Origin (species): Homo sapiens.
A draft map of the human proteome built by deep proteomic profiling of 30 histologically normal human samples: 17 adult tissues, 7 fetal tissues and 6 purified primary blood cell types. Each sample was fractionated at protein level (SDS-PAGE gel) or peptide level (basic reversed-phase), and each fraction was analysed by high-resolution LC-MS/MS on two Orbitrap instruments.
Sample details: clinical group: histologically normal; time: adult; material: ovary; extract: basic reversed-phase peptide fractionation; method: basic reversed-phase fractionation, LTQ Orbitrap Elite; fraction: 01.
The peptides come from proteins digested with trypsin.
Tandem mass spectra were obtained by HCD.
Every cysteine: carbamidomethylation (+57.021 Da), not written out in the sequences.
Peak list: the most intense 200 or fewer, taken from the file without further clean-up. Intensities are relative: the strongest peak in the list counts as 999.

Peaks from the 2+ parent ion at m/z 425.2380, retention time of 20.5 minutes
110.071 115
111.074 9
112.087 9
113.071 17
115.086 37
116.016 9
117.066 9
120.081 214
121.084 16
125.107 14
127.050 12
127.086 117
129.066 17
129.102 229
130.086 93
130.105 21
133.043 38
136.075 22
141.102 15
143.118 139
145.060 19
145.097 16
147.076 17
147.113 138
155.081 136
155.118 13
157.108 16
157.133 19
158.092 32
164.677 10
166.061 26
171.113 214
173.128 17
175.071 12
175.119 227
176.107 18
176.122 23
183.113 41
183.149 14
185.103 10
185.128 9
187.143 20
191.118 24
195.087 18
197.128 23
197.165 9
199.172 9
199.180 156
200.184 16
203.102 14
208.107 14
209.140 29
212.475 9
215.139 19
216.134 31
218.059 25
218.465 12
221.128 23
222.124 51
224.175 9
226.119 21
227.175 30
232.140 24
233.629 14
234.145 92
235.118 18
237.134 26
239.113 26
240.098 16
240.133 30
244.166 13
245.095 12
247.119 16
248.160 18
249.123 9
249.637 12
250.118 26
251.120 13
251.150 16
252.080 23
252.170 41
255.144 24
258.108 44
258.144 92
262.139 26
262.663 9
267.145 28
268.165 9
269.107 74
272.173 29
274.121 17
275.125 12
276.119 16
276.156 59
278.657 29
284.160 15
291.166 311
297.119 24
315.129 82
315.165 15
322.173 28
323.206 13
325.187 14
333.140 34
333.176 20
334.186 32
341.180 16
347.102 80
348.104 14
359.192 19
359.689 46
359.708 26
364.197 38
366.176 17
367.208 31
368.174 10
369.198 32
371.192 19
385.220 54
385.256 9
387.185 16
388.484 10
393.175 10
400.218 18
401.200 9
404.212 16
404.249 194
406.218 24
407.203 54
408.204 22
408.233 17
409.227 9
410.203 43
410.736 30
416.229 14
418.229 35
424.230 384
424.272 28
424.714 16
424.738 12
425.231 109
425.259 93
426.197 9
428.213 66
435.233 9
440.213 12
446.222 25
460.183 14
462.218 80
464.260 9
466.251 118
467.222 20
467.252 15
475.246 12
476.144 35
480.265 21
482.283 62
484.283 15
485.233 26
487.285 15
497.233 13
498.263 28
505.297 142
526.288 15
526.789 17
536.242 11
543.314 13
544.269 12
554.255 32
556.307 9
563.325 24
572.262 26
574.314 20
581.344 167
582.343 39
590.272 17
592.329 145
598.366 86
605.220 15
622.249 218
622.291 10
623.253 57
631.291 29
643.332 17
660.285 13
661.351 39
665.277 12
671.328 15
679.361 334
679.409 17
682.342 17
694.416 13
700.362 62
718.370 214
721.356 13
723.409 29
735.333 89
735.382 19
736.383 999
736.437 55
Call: LGSSTLGSK
Confidence: 99%
Calculated monoisotopic mass: 848.4603 Da; Precursor mass error: +1.3 ppm; Backbone bonds with an ion: 8 of 8; Protein: CLIP-associating protein 1 (CLASP1, Q7Z460); Neutral mass: 848.461 Da
Fragment annotation: y8 at 736.383, y7 at 679.361, y3 at 291.166, y1-H2O at 129.102, y8-H2O at 718.370, b2 at 171.113, y4 at 404.249, y6 at 592.329, y5 at 505.297, a2 at 143.118, y1 at 147.113, y1-NH3 at 130.086, b3 at 258.144, y2 at 234.145, b5-H2O at 428.213, y8-H2O++ at 359.689, internal SST-H2O at 258.108, y7-H2O at 661.351, a5 at 418.229, internal GSST at 333.140, y2-H2O at 216.134, b3-H2O at 240.133, b5 at 446.222, internal TL-H2O at 197.128, y1-H2O isotope at 130.105, y6-H2O at 574.314, internal TL-CO at 187.143, internal GS at 145.060, internal TL at 215.139, internal STLG at 359.192, internal SS-CO at 147.076, internal SST at 276.119, y5-H2O at 487.285, p-H2O++ at 416.229, internal GS-H2O at 127.050, internal SS at 175.071, internal GS-CO at 117.066